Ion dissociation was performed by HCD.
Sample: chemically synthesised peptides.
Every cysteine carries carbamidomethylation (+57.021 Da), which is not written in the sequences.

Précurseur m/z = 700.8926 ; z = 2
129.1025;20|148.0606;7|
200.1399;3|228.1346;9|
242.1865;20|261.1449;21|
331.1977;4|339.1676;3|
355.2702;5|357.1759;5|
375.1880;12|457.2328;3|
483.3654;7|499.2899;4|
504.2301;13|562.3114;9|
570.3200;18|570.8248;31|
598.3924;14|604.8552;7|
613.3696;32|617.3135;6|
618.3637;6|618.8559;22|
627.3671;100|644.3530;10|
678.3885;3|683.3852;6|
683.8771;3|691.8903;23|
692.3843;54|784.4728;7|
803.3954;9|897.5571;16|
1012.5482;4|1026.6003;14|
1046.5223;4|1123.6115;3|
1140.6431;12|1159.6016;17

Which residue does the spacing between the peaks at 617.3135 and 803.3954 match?
The peaks are 186.0819 apart, matching tryptophan (W) with residue mass 186.0793.

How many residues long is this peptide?
The peptide is 11 residues long.

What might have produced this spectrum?
IKLKDWIENLE
Est. probability: 99%

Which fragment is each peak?
148.0606: y1+
261.1449: y2+
375.1880: y3+
504.2301: y4+
617.3135: y5+
803.3954: y6+
1046.5223: y8+
1159.6016: y9+
644.3530: y10++
242.1865: b2+
355.2702: b3+
483.3654: b4+
598.3924: b5+
784.4728: b6+
897.5571: b7+
1026.6003: b8+
1140.6431: b9+
570.8248: b9++
627.3671: b10++
357.1759: y3-H2O+
1123.6115: b9-NH3+
562.3114: b9-NH3++
618.3637: b10-H2O++
618.8559: b10-NH3++
691.8903: prec-H2O++
692.3843: prec-NH3++
200.1399: int NL-CO
228.1346: int NL

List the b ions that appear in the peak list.
b2, b3, b4, b5, b6, b7, b8, b9 and b10.

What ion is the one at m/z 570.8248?
The annotation at m/z 570.8248 is b9++, which stands for the first 9 residues (IKLKDWIEN), charge 2+.